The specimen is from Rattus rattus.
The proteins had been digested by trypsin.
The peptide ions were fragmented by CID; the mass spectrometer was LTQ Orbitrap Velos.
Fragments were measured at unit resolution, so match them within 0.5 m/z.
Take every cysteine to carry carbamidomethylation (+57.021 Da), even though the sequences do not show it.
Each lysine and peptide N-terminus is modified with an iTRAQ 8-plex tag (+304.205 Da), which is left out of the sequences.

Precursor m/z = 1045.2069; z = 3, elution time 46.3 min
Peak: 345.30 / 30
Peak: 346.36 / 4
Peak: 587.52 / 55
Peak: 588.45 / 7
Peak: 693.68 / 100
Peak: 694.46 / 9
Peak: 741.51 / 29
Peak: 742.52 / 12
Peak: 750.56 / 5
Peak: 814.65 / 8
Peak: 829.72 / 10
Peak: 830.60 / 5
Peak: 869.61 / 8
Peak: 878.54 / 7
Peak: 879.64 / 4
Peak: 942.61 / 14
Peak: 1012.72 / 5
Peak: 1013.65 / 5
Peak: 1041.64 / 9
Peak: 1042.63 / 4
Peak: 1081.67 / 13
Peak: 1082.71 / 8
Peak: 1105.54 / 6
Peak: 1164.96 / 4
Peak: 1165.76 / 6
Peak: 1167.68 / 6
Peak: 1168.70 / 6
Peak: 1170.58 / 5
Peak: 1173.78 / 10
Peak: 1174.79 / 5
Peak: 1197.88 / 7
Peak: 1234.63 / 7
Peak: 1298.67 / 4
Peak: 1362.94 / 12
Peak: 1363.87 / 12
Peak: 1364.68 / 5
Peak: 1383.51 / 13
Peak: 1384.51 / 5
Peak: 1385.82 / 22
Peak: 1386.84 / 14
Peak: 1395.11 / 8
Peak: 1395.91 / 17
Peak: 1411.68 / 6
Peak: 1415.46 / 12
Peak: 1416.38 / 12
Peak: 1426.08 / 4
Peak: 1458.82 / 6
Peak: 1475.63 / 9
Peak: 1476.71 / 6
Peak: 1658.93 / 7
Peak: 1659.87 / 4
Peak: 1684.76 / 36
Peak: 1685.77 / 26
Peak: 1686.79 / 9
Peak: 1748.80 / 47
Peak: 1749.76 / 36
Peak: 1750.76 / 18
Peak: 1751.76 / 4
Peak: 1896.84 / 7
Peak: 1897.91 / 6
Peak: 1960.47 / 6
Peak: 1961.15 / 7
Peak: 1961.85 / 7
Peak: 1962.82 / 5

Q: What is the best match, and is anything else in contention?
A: M[Oxidation]QAYQYEQISADPDKPLADGIR (almost certain)

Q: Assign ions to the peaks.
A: 345.30 y3, 741.51 y7, 1173.78 y8, 587.52 y8++, 1385.82 y10, 693.68 y10++, 1658.93 y13, 814.65 b4, 942.61 b5, 1105.54 b6, 1234.63 b7, 1362.94 b8, 1475.63 b9, 1748.80 b12, 1961.15 b14, 1458.82 b9-NH3, 742.52 y7 iso1, 1174.79 y8 iso1, 1363.87 b8 iso1, 1386.84 y10 iso1, 1476.71 b9 iso1, 1659.87 y13 iso1, 1749.76 b12 iso1

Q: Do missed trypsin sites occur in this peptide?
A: Zero.

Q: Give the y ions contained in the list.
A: y3, y7, y8, y10 and y13.

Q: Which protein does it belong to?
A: SPT6 homolog, histone chaperone and transcription elongation factor (Supt6h, F1LR36, Rattus norvegicus), residues 420 to 441; the same sequence is also encoded elsewhere (other genes: 1).